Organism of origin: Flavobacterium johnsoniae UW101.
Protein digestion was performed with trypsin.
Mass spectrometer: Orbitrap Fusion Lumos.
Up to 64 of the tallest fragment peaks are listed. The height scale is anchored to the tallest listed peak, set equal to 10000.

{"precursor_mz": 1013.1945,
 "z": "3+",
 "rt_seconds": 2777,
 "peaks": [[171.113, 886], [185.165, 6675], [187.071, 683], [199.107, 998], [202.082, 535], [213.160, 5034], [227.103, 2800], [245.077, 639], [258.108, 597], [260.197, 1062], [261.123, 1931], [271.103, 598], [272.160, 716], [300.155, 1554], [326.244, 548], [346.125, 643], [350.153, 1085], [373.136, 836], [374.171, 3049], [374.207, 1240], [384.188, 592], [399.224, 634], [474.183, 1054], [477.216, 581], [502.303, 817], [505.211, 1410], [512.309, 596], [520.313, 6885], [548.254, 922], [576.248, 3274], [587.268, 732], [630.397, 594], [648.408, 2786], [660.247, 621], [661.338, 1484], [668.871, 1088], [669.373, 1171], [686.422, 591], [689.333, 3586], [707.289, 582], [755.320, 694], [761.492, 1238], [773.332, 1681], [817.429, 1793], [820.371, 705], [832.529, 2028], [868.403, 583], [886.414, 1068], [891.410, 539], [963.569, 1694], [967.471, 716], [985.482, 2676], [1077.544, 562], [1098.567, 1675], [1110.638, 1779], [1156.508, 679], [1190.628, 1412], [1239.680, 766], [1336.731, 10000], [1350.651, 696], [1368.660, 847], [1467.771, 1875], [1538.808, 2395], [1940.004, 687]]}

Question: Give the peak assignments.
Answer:
y2+ 260.197
y4+ 520.313
y5+ 648.408
y6+ 761.492
y7+ 832.529
y8+ 963.569
y9+ 1110.638
y10+ 1239.680
y11+ 1336.731
y11++ 668.871
y12+ 1467.771
y13+ 1538.808
y17+ 1940.004
b2+ 213.160
b3+ 326.244
b5+ 512.309
b9+ 985.482
b10+ 1098.567
y4-H2O+ 502.303
b9-H2O+ 967.471
b13-H2O+ 1368.660
a2+ 185.165
internal-LG 171.113
internal-GE 187.071
internal-PE-CO 199.107
internal-NS 202.082
internal-PE 227.103
internal-DE 245.077
internal-EQ 258.108
internal-PY 261.123
internal-SIA 272.160
internal-LGE 300.155
internal-ETD 346.125
internal-FMA 350.153
internal-DEQ 373.136
internal-PEF 374.171
internal-PYI 374.207
internal-VLGE 399.224
internal-TDEQ 474.183
internal-MPEF 505.211
internal-PEFMA 576.248
internal-PEFMAL 689.333
y11++ M+1 669.373

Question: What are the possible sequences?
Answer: {"LVLGETDEQINSSIAMPEFMALKPYIK": "99%"}

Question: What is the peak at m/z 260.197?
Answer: You are looking at y2+ at m/z 260.197, which corresponds to the last 2 residues (IK), charge 1+.

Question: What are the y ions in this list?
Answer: y2, y4, y5, y6, y7, y8, y9, y10, y11, y12, y13 and y17.